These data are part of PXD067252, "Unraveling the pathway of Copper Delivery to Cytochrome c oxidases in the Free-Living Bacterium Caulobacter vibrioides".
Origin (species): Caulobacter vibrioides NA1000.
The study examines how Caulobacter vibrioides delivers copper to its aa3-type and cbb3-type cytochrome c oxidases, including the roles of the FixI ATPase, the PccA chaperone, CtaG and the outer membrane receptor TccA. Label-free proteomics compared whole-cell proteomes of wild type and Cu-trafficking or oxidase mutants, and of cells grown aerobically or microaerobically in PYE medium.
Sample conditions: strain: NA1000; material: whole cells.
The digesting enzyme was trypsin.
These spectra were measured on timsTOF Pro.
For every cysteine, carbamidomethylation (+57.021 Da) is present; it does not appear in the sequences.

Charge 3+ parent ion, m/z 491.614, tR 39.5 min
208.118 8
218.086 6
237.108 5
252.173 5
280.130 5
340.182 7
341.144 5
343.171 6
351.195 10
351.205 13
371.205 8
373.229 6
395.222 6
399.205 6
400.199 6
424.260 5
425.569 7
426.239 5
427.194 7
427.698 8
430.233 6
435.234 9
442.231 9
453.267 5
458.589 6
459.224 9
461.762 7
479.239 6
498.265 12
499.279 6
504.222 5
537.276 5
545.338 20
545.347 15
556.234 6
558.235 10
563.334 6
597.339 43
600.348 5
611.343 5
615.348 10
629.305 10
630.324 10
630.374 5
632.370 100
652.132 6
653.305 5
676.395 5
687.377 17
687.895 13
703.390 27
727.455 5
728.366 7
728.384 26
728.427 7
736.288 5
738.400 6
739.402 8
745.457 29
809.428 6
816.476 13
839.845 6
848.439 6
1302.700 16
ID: VVT[Dehydrated]PAFMISELKR
Conf.: long shot
Marked peaks: y(5) (632.370) | b(6) (597.339) | y(6) (745.457) | b(7) (728.384) | y(4) (545.338) | y(12)++ (687.377) | y(5)-NH3 (615.348) | y(11)+++ (425.569) | y(6)-NH3 (728.427) | y(6)++ (373.229) | y(7)-NH3++ (430.233) | y(12)+++ (458.589) | y(6)-H2O (727.455)